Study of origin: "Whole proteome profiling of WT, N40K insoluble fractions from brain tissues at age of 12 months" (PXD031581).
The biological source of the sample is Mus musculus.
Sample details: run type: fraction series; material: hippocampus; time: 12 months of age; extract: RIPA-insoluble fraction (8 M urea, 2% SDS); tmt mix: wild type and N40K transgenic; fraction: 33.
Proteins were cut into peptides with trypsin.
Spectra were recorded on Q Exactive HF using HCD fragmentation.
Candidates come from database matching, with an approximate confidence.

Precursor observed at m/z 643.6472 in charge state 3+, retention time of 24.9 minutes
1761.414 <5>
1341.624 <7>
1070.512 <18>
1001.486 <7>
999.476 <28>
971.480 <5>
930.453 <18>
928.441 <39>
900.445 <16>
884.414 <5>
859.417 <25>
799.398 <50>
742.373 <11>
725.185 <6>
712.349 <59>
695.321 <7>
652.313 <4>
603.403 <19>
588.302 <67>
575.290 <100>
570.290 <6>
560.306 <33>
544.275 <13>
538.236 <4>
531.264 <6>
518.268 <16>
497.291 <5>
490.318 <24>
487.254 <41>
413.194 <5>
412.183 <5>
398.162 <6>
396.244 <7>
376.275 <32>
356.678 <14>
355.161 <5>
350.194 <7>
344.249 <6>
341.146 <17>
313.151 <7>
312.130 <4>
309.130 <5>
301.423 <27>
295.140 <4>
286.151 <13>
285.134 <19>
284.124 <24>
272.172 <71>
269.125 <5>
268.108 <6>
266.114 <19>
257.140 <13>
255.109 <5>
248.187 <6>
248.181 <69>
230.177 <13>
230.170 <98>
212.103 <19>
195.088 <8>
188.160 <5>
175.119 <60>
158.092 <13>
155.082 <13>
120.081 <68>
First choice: (+229.16)-PC(+57.02)TPGGEAAFHGNTQR 99%
Modifications: a TMT 6/10/11-plex tag on the N-terminus and carbamidomethylation on C2 | Chemical formula: C78[13C]4H126N25[15N]O26S | Calculated monoisotopic mass: 1927.9162 Da | Error: +1.9 ppm | Intensity explained: 69% | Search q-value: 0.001 | Organism: Mus musculus | Precursor neutral mass: 1927.920 Da | Residues whose order the peaks leave open: P1-C2, P4-G5, N13-Q15
Labelled peaks: 575.290 y5, 230.170 tag ion, 120.081 F immonium, 588.302 b3, 175.119 y1, 712.349 y6, 799.398 b6, 487.254 b2, 928.441 b7, 560.306 a3, 999.476 b8, 859.417 y7, 212.103 internal PGG, 285.134 internal FH, 1070.512 b9, 930.453 y8, 341.146 internal PGGE, 518.268 y4, 900.445 a7, 356.678 y6++, 257.140 internal FH-CO, 286.151 y2-NH3, 155.082 internal PG, 158.092 y1-NH3, 742.373 b5, 195.088 internal HG, 1001.486 y9, 1341.624 y13, 695.321 y6-NH3, 313.151 internal TPGG, 570.290 b3-H2O, 412.183 internal PGGEA, 971.480 a8, 309.130 internal HGN, 413.194 internal AFHG